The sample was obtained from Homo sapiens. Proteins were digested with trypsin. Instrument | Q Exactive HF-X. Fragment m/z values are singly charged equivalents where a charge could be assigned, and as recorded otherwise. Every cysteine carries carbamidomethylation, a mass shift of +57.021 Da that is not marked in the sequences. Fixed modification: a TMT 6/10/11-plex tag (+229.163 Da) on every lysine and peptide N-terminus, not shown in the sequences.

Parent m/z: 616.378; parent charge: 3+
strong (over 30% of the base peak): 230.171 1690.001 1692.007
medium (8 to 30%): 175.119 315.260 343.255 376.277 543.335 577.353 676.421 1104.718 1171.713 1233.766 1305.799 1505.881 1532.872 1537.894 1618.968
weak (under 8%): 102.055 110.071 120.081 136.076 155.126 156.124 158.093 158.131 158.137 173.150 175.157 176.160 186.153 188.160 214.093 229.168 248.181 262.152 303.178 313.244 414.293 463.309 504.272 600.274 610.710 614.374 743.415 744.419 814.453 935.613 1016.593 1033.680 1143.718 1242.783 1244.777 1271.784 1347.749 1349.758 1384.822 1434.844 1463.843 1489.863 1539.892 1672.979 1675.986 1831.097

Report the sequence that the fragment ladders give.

The precursor m/z of 616.378 at charge 3+ translates to a neutral mass of 1846.112 Da.

From the C-terminus, the y series, with water plus one proton (19.018) as its origin:
y1 376.277: +357.259 = K(+229.16)
y2 463.309: +87.032 = S
y3 577.353: +114.044 = N
y4 676.421: +99.068 = V
y5 1033.680: +357.259 = K(+229.16)
y6 1104.718: +71.038 = A
y7 1233.766: +129.048 = E
What is left from the last y ion to MH+: 613.35 = an open gap

Reading from the N-terminal end, the b series starts at a proton (1.007):
b1 343.255: +342.248 = L/I with the terminal +229.16
b2 414.293: +71.038 = A
b3 543.335: +129.042 = E
b4 614.374: +71.039 = A
b5 743.415: +129.041 = E
b6 814.453: +71.038 = A
b7 1171.713: +357.260 = K(+229.16)
b9 1384.822: +213.109 = a mass that would fit G + R, or N + V
MH+ minus water minus the last b ion: 444.29 = a mass that would fit K(+229.16) + S

The assignment is IAEAEAKVNSK, and calculation gives its mass as 1846.113 Da. Telling L from I takes more than these masses.

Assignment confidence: 0.99
Fragment annotation:
| m/z | ion |
|---|---|
| 376.277 | y1 |
| 463.309 | y2 |
| 577.353 | y3 |
| 676.421 | y4 |
| 1033.680 | y5 |
| 1104.718 | y6 |
| 1233.766 | y7 |
| 343.255 | b1 |
| 414.293 | b2 |
| 543.335 | b3 |
| 614.374 | b4 |
| 743.415 | b5 |
| 814.453 | b6 |
| 1171.713 | b7 |
| 1384.822 | b9 |
| 315.260 | a1 |
| 1143.718 | a7 |
| 610.710 | precursor-NH3³⁺ |
| 102.055 | Imm-E |
| 230.171 | cleaved tag |